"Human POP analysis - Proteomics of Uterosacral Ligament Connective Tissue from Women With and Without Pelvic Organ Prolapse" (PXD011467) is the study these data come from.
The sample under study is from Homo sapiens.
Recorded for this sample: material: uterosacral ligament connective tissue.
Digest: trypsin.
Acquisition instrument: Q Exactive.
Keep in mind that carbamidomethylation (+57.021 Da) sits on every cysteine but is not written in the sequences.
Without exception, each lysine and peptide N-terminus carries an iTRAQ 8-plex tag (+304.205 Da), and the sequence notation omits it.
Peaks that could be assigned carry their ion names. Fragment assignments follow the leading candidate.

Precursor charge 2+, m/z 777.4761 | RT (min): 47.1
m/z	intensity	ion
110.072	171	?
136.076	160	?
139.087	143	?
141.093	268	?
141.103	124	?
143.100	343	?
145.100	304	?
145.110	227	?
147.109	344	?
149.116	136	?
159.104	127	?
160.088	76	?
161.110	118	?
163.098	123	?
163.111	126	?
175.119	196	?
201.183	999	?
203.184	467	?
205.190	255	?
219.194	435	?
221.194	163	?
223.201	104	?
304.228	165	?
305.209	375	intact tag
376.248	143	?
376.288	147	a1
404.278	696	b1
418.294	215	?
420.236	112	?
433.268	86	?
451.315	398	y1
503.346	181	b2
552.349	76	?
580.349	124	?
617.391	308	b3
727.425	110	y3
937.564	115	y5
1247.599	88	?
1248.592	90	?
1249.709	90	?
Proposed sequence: VVNPLFEK
How sure: 0.98
Error: -4.0 ppm; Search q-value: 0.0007; Measured neutral mass: 1552.938 Da